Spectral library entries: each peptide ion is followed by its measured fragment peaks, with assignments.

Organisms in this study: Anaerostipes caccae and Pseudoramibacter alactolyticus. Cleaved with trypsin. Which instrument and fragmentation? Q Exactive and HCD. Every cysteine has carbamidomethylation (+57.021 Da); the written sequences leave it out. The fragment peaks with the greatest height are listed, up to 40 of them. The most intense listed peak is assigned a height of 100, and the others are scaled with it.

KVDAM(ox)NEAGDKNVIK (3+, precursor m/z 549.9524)
(128.082 : 8)
(129.095 : 9)
(129.103 : 100) y1-H2O
(130.086 : 24) y1-NH3
(147.113 : 41) y1
(183.149 : 15)
(228.171 : 9) b2
(234.145 : 15)
(253.093 : 17)
(260.197 : 13) y2
(278.849 : 7)
(387.231 : 8) y7++
(402.236 : 16)
(403.239 : 19)
(414.233 : 12) b4
(422.750 : 12) y8++
(487.268 : 12) y9++
(497.274 : 10) b5-CH4SO
(522.944 : 11)
(528.958 : 9)
(540.286 : 9)
(544.278 : 14) precursor-NH3+++
(585.301 : 9)
(601.404 : 12) y5
(611.316 : 9) b6-CH4SO
(645.300 : 18) b12++
(675.319 : 17) b6
(678.842 : 12) y13-CH4SO++
(694.830 : 9) b13++
(696.343 : 9)
(698.386 : 8)
(710.842 : 14) y13++
(760.385 : 10) y14++
(773.453 : 42) y7
(804.360 : 12) b7
(844.482 : 31) y8
(890.748 : 10)
(955.038 : 8)
(960.509 : 9)
(1522.169 : 10)
Confidence: 0.99

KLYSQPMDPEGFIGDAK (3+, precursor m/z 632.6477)
(136.076 : 97) imm Y
(147.113 : 23) y1
(157.133 : 25)
(169.097 : 14)
(173.129 : 21)
(185.092 : 16)
(199.107 : 17) internal PE-CO
(215.139 : 42)
(218.150 : 33) y2
(227.102 : 16) internal PE
(233.164 : 14)
(244.129 : 17)
(245.112 : 22)
(301.188 : 18)
(341.182 : 17)
(344.128 : 63) internal PMD
(390.199 : 33) y4
(402.236 : 24)
(467.238 : 39) y9++
(483.253 : 22)
(503.282 : 16) y5
(509.312 : 14)
(567.308 : 20)
(603.317 : 28) b5-NH3
(620.339 : 98) b5
(678.389 : 14)
(707.377 : 67) y7
(781.411 : 21)
(793.410 : 14)
(836.418 : 40) y8
(850.427 : 47)
(868.443 : 15)
(933.469 : 94) y9
(936.467 : 20)
(963.462 : 63) b8
(964.478 : 20)
(965.494 : 100)
(1013.497 : 30)
(1048.504 : 25) y10
(1142.549 : 18)
Confidence: 0.99